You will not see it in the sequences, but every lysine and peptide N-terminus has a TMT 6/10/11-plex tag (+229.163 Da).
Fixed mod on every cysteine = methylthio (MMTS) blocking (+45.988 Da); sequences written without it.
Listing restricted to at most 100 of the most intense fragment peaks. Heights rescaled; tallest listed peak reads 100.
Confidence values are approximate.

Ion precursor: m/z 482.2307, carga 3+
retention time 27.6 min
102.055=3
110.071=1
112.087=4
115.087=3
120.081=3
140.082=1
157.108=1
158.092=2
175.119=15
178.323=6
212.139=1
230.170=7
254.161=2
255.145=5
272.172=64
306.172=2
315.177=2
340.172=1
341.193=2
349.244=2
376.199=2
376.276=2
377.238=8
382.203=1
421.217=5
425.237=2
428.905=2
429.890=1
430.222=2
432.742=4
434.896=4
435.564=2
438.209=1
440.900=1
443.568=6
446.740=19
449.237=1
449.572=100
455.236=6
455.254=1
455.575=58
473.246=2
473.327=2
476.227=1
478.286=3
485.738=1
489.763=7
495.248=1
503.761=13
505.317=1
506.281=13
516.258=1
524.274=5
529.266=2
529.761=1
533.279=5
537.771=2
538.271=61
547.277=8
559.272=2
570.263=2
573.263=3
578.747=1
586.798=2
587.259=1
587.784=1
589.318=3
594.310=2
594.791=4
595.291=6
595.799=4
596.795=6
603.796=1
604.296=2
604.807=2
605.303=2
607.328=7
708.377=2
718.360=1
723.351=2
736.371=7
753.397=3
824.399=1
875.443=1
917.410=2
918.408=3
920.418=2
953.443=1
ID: FETERNS(+79.97)PR
Probability correct: 99%
Alternatives: none in contention
PTMs: phosphorylation on S7 | Molecular formula: C55[13C]4H95N17[15N]O22P | Precursor error: -0.5 ppm | Share of listed intensity explained: 66% | Bond coverage: 8 of 8 | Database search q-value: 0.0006 | Species: Mus musculus | Measured neutral mass: 1443.670 Da | Order not shown by the fragments: none
Explained peaks: imm E 102.055, imm R-NH3 112.087, imm F 120.081, y1-H2O 157.108, y1-NH3 158.092, y1 175.119, tag ion 230.170, y2-H2O 254.161, y2-NH3 255.145, y2 272.172, y5-H3PO4++ 306.172, y3-H3PO4 341.193, a1 349.244, b1 377.238, y7-H3PO4++ 421.217, b5++ 446.740, prec-H3PO4+++ 449.572, y4-H3PO4 455.236, prec-H2O+++ 476.227, a2 478.286, y8-H3PO4++ 485.738, b6-NH3++ 495.248, b6++ 503.761, b2 506.281, b7-H3PO4++ 538.271, b7-NH3++ 578.747, b8-H3PO4++ 586.798, b7++ 587.259, b3-H2O 589.318, b3 607.328, a4 708.377, b4-H2O 718.360, b4 736.371, b5-NH3 875.443

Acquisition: Biological source: Mus musculus. Conditions of this sample: strain: C57BL/6J; material: quadriceps muscle; extract: TiO2 phosphopeptide enrichment (acetyl-lysine flow-through); sex: female; mixed groups: young, aged, aged + Corylin, pooled reference. Protein cleavage by trypsin. Recorded on Orbitrap Fusion Lumos.